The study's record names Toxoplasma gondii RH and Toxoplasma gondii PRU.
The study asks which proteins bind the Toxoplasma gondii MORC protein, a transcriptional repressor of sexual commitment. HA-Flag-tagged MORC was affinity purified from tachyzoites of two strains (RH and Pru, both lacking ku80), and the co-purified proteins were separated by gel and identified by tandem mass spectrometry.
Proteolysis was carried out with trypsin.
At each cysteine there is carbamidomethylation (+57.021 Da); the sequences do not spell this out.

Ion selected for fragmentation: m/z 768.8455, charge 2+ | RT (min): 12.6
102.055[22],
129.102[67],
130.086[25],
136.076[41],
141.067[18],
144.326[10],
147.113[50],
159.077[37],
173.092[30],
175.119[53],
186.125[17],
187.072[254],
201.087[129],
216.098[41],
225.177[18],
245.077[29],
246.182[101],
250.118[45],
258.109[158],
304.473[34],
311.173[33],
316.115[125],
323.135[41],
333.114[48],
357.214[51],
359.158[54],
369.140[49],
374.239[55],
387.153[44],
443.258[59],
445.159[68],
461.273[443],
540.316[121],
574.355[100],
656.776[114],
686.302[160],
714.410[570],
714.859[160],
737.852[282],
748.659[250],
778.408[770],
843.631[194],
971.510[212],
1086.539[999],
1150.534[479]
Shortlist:
1) GEAEDEQGM(+15.99)LSQVK: 99%
Formula: C61H101N17O27S | Calculated mass: 1535.6774 Da | Backbone bonds with an ion: 9 of 13 | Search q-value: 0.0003 | Protein match: Uncharacterized protein (BN1205_003070, B6KH95) | Position in protein: 1885-1898 | Species: Toxoplasma gondii | Precursor neutral mass: 1535.676 Da | Residues the ladder does not order: G1-E2, D5-Q7, G8-M9
What each peak is: y1 at 147.11, y2 at 246.18, y3 at 374.24, y4 at 461.27, y5 at 574.36, y7 at 778.41, y10 at 1150.53, b2 at 187.07, b3 at 258.11, b4 at 387.15, y1-H2O at 129.10, y1-NH3 at 130.09, y3-NH3 at 357.21, y4-H2O at 443.26, y10-CH4SO at 1086.54, b4-H2O at 369.14, a2 at 159.08, a4 at 359.16, int. EA-CO at 173.09, int. EA at 201.09, int. SQ at 216.10, int. ED at 245.08, int. AED at 316.12, int. EAED at 445.16, immonium E at 102.06